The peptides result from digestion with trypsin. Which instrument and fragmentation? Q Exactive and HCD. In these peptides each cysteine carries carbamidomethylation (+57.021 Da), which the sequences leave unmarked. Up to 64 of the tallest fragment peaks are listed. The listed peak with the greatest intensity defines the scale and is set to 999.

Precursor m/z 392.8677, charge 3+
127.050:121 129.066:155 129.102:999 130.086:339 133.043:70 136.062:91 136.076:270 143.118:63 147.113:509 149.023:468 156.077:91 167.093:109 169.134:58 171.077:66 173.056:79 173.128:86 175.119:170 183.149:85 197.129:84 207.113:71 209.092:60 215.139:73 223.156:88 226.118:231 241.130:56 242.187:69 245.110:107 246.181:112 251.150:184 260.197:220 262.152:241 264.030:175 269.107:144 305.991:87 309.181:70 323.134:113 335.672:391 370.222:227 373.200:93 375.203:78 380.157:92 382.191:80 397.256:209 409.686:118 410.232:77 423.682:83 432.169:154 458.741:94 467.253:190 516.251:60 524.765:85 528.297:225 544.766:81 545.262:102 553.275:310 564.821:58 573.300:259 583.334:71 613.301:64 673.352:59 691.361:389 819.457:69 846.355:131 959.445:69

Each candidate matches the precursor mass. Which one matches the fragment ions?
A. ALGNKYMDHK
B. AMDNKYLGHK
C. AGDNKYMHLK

Answer: C
Ion types: b and y; matched: 2 for A, 2 for B and 11 for C.

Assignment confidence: near certain, 99%
Annotated peaks: b(2)+ (129.066), y(1)-H2O+ (129.102), y(1)-NH3+ (130.086), Imm-Y (136.076), y(1)+ (147.113), y(2)-H2O+ (242.187), y(2)+ (260.197), int. MHL (382.191), y(3)+ (397.256), y(6)++ (410.232), int. YMH (432.169), y(7)-NH3++ (458.741), y(7)++ (467.253), y(8)-NH3++ (516.251), y(8)++ (524.765), y(4)+ (528.297), y(9)-NH3++ (544.766), y(9)++ (553.275), y(5)+ (691.361), y(6)+ (819.457)